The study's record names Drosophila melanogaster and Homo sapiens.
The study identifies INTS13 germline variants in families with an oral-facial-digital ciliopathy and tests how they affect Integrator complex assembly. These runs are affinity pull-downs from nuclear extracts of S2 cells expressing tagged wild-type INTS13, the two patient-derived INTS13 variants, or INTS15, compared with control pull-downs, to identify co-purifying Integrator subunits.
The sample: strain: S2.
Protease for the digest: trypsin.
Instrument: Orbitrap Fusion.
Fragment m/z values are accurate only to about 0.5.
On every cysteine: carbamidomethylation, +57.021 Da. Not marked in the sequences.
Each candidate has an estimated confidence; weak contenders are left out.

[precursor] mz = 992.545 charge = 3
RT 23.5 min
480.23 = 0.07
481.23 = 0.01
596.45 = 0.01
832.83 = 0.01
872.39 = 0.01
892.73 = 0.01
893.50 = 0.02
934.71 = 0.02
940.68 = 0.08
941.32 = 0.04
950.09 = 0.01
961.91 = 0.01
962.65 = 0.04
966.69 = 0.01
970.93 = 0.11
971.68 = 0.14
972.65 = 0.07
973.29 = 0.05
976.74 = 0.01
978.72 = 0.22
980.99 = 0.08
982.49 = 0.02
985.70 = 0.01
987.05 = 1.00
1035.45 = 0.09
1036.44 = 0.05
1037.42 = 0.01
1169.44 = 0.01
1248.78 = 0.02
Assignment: RAPNAIALLDRPVVTRPEAQVIDMSSR (confidence 60%)
Matched peaks: y4 at 480.23, y4 isotope at 481.23, y26 3+ at 940.68, y17 2+ at 970.93, b10 at 1035.45, b10 isotope at 1036.44, b23 2+ at 1248.78